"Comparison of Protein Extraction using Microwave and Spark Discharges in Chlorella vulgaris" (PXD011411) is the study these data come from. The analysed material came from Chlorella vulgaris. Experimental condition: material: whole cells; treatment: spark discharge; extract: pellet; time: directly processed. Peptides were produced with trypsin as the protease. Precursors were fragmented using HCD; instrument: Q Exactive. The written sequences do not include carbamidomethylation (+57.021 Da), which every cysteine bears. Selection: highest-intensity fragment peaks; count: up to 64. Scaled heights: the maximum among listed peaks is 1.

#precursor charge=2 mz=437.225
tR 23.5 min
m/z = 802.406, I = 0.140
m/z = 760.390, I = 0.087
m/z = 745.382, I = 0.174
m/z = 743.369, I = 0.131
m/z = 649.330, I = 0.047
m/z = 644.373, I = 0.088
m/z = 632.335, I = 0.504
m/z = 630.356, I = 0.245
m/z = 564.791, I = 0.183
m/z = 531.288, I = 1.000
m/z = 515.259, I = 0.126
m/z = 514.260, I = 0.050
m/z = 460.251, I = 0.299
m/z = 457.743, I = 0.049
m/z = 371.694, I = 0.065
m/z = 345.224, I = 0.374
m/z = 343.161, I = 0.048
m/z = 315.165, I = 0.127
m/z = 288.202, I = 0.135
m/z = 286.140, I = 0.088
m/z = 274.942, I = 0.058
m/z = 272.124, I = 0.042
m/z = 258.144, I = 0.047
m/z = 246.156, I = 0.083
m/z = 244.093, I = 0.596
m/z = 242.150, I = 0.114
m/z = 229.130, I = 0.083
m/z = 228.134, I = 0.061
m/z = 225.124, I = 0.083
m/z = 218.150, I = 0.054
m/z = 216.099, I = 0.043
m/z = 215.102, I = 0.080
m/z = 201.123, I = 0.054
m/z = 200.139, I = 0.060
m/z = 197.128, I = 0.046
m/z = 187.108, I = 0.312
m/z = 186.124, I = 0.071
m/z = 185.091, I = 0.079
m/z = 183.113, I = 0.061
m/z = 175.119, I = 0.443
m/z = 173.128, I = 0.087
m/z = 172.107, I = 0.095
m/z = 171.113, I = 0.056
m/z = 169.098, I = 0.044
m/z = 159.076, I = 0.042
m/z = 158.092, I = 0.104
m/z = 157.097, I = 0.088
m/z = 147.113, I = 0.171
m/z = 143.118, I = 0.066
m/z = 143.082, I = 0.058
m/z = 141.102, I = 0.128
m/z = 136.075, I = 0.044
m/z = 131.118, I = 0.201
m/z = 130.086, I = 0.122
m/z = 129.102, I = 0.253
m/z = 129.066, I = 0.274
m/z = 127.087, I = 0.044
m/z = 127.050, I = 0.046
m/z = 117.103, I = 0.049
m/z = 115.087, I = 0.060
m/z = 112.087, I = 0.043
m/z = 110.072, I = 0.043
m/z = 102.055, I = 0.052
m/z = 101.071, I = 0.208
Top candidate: AGDVADVAR
Match probability: 99%
Modifications: none | Elemental formula: C35H60N12O14 | Matched intensity: 57% | Species: Chlorella vulgaris | Precursor neutral mass: 872.435 Da
What each peak is: 101.071 is a2; 112.087 is immonium R-NH3; 129.066 is b2; 143.118 is VA-CO internal; 158.092 is y1-NH3; 171.113 is VA internal; 175.119 is y1; 187.108 is DV-CO internal; 215.102 is DV internal; 216.099 is a3; 229.130 is y2-NH3; 244.093 is b3; 246.156 is y2; 272.124 is GDV internal; 286.140 is DVA internal; 315.165 is a4; 343.161 is b4; 345.224 is y3; 460.251 is y4; 514.260 is y5-NH3; 531.288 is y5; 630.356 is y6; 745.382 is y7; 802.406 is y8